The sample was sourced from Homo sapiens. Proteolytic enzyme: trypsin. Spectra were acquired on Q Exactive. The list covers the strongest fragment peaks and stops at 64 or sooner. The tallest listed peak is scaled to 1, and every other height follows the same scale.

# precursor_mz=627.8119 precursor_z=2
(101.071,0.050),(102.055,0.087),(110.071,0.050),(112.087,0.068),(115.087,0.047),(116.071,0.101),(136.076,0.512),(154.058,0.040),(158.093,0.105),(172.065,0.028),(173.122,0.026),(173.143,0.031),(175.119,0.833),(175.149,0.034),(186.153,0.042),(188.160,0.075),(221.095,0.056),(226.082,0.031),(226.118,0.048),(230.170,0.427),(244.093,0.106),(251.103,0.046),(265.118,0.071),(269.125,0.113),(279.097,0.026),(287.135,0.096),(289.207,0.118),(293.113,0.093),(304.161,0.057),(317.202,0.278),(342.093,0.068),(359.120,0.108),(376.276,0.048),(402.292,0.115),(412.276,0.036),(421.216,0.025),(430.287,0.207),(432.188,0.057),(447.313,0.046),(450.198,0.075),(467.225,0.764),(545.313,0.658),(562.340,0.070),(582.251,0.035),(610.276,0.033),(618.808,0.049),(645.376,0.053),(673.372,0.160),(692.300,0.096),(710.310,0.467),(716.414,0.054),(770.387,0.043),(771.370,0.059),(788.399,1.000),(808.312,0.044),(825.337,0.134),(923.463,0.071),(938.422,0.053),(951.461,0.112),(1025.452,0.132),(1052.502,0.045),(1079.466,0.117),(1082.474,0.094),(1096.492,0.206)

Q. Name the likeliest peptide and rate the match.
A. (tmt)-SIDQDYER (prob. 99%)

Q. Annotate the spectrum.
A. {"175.119": "y1 +R", "304.161": "y2 +E", "467.225": "y3 +Y", "582.251": "y4 +D", "710.310": "y5 +Q", "825.337": "y6 +D", "938.422": "y7 +I", "317.202": "b1 +(tmt)-S", "430.287": "b2 +I", "545.313": "b3 +D", "673.372": "b4 +Q", "788.399": "b5 +D", "951.461": "b6 +Y", "158.093": "y1-NH3", "287.135": "y2-NH3", "450.198": "y3-NH3", "692.300": "y5-H2O", "808.312": "y6-NH3", "412.276": "b2-H2O", "770.387": "b5-H2O", "771.370": "b5-NH3", "289.207": "a1", "402.292": "a2", "645.376": "a4", "923.463": "a6", "618.808": "precursor-H2O++", "244.093": "int DQ", "251.103": "int DY-CO", "265.118": "int YE-CO", "279.097": "int DY", "293.113": "int YE", "359.120": "int DQD", "101.071": "immonium Q", "102.055": "immonium E", "112.087": "immonium R-NH3", "136.076": "immonium Y", "230.170": "cleaved tag"}

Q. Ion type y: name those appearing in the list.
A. y1, y2, y3, y4, y5, y6 and y7.

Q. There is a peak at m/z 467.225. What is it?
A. What appears at m/z 467.225 is y3, namely the last 3 residues (YER), charge 1+.

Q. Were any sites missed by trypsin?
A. No missed cleavages.

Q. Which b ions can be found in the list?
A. b1, b2, b3, b4, b5 and b6.